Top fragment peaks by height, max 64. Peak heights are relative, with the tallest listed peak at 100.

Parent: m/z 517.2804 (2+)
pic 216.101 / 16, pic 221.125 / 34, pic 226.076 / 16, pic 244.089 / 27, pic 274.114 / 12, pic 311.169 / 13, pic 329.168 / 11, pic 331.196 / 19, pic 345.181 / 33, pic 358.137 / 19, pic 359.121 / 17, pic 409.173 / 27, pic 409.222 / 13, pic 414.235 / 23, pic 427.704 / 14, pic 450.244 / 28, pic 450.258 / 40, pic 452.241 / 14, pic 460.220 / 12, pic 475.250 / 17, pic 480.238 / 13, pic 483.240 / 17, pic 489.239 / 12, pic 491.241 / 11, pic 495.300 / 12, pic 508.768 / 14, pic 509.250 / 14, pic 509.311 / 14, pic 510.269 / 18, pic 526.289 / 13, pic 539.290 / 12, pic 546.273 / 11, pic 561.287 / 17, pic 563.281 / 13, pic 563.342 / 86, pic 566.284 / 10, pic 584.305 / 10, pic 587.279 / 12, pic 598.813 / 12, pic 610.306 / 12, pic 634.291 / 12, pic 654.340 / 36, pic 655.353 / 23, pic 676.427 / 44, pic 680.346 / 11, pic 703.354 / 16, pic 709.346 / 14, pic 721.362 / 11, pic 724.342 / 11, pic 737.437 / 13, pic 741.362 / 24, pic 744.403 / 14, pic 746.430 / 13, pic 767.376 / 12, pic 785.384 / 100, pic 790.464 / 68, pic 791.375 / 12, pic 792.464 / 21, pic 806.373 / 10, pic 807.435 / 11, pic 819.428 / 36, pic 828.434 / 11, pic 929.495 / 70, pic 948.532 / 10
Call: NENLITTTK (0.95)
Mods: none
Molecular formula: C43H76N12O17
Calculated mass: 1032.5451 Da
Share of listed intensity explained: 26%
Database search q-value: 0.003
Neutral mass: 1032.546 Da
Cleavage: one end was not made by the enzyme
Identified fragments: 563.342 [y5], 790.464 [y7], 676.427 [y6], 450.258 [y4], 244.089 [b2], 331.196 [y3-H2O], 358.137 [b3], 216.101 [a2], 508.768 [prec-NH3^2], 584.305 [b5]

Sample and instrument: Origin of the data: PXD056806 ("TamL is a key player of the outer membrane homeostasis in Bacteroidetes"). Sample: Flavobacterium johnsoniae. Cleavage enzyme: trypsin. Measured on timsTOF Pro.